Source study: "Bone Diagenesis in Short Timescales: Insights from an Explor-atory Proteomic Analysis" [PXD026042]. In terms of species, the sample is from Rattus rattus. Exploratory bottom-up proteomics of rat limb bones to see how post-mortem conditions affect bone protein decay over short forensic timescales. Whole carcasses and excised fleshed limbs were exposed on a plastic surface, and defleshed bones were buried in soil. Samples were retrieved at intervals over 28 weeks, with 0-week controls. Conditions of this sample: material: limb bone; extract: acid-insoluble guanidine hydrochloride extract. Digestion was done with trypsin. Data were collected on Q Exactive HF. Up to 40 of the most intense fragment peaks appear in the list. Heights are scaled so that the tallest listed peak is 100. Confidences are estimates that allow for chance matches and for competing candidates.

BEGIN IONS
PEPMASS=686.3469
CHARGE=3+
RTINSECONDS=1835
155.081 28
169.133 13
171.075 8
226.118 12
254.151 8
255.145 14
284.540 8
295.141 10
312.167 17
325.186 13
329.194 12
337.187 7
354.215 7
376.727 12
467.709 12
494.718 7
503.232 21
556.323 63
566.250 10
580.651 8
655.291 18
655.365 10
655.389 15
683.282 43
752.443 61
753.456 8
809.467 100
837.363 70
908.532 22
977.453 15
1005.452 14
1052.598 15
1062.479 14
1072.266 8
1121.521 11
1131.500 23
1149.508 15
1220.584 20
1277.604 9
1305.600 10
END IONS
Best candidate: H[Oxidation]GNRGEP[Oxidation]GPAGSVGPVGAVGPR
Conf.: less likely, 25%
Competing matches: HGNRGEP[Oxidation]GP[Oxidation]AGSVGPVGAVGPR (less likely, 15%)
Measured neutral mass: 2056.019 Da
Ion assignments (best match): 809.467 (y9), 837.363 (b8), 556.323 (y6), 752.443 (y8), 155.081 (int. GP), 1131.500 (b12-H2O), 908.532 (y10), 503.232 (b10²⁺), 312.167 (y3-NH3), 1149.508 (b12), 1052.598 (y12), 977.453 (a10), 655.389 (y7), 255.145 (y2-NH3), 1005.452 (b10), 1062.479 (b11), 325.186 (int. PVGA), 329.194 (y3), 467.709 (b9²⁺), 376.727 (y8²⁺), 226.118 (int. GPA), 1121.521 (a12), 1305.600 (b14), 566.250 (b12-H2O²⁺), 1277.604 (a14), 171.075 (int. P[Oxidation]G), 254.151 (int. VGP), 494.718 (b10-NH3²⁺)